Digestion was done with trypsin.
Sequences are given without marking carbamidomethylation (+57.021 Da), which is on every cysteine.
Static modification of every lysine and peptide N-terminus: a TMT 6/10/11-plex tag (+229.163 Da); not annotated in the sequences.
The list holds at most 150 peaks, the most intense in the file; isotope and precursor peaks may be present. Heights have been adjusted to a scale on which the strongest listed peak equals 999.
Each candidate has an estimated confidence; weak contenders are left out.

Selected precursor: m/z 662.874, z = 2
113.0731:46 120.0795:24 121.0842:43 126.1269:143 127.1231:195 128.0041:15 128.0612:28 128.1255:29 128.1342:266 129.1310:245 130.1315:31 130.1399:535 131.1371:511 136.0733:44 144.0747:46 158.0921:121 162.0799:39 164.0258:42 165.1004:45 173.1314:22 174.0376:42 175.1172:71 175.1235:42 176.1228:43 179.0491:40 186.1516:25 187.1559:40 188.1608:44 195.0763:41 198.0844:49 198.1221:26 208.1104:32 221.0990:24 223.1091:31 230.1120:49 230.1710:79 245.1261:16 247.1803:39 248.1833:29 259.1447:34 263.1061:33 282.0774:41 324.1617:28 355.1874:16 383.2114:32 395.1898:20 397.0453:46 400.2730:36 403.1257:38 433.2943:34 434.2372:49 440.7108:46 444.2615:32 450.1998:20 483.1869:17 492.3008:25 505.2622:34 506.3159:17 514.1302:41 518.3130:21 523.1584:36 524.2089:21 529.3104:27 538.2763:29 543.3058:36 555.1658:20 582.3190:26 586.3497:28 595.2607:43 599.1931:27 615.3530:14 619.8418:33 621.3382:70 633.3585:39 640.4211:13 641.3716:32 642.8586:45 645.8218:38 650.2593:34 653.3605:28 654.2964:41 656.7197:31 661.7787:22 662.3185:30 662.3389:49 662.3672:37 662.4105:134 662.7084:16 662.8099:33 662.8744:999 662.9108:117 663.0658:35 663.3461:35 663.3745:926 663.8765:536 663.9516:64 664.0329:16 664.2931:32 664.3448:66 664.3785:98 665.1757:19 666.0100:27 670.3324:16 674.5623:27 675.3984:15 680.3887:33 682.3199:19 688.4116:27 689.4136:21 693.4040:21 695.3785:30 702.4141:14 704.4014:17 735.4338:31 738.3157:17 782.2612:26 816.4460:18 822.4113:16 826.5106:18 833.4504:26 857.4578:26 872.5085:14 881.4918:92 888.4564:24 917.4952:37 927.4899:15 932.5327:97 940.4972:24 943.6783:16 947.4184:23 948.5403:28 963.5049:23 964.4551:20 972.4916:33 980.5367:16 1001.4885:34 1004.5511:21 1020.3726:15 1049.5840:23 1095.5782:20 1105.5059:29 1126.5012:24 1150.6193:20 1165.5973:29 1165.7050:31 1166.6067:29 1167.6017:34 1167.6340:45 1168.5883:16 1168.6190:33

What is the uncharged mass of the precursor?
Evaluating 2 × (m/z − 1.00728) gives 1323.733 Da.

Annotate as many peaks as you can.
y1 +R (175.1172); y4 +PAT (444.2615); y6 +IF (704.4014); y7 +E (833.4504); y8 +V (932.5327); b2 +YV (492.3008); b3 +E (621.3382); b5 +IF (881.4918); b7 +PA (1049.5840); b8 +T (1150.6193); y1-NH3 (158.0921); y2-NH3 (259.1447); precursor²⁺ (662.8744); imm. F (120.0795); imm. Y (136.0733); cleaved tag (230.1710); reporter (126.1269); reporter (127.1231); reporter (128.1255); reporter (128.1342); reporter (129.1310); reporter (130.1315); reporter (130.1399); reporter (131.1371)

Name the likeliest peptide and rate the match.
  YVEIFPATR: firm